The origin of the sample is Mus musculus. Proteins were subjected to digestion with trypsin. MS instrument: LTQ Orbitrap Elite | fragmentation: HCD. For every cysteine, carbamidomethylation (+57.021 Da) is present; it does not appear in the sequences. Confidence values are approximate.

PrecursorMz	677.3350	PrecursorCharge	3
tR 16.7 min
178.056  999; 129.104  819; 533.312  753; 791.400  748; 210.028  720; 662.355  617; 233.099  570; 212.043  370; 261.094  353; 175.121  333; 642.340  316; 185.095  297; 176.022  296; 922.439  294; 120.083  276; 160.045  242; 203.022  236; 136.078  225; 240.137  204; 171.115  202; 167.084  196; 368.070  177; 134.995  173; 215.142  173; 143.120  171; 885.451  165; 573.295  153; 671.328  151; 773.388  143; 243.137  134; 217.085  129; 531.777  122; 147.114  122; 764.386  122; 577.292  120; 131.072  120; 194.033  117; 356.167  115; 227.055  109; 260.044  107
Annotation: [(175.12, "y1 +R"), (533.31, "y5"), (662.36, "y6 +E"), (791.40, "y7 +E"), (922.44, "y8 +M"), (764.39, "y13²⁺"), (885.45, "y15²⁺ +LE"), (261.09, "b2 +EM"), (773.39, "y7-H2O"), (356.17, "b3-H2O"), (233.10, "a2"), (671.33, "p-H2O³⁺"), (120.08, "imm F")]
Suggested sequence: EMLEKKDSFMEEGSTLR 0.90
PTMs: none
Elemental formula: C85H140N22O31S2
Precursor mass error: +16.5 ppm
Explained intensity: 40%
Backbone bonds with an ion: 7 of 16
From protein: Inositol 1,4,5-trisphosphate-gated calcium channel ITPR2 (Itpr2, Q9Z329)
Protein positions: 1680-1696
Taxon: Mus musculus
Residues whose order the peaks leave open: E1-M2, L3-E4, K5-F9, G13-L16